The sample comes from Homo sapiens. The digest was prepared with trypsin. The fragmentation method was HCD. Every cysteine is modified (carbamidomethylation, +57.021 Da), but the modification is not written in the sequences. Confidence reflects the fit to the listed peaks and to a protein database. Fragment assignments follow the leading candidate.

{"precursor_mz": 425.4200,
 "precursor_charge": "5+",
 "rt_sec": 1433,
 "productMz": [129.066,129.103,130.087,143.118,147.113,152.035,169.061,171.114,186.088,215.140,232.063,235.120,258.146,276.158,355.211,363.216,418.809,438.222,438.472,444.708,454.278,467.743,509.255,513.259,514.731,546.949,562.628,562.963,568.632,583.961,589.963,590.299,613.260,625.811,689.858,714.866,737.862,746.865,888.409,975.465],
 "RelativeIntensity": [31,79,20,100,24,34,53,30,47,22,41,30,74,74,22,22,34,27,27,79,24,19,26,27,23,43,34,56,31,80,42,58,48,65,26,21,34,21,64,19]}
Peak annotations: {"129.103": "y1-H2O+", "130.087": "y1-NH3+", "147.113": "y1+", "169.061": "b2-NH3+", "186.088": "b2+", "258.146": "y2-H2O+", "276.158": "y2+", "363.216": "int(KPH)", "444.708": "y7++", "509.255": "y12+++", "546.949": "y13+++", "589.963": "y14+++", "590.299": "y14+++ iso1", "613.260": "int(PDRED)", "625.811": "y10++", "689.858": "y11++", "888.409": "y7+"}
Peptide: GQAVELM(ox)KPHKPDREDEK
Match confidence: 0.99
Formula: C89H147N27O31S
Calculated monoisotopic mass: 2122.0477 Da
Precursor mass error: +7.5 ppm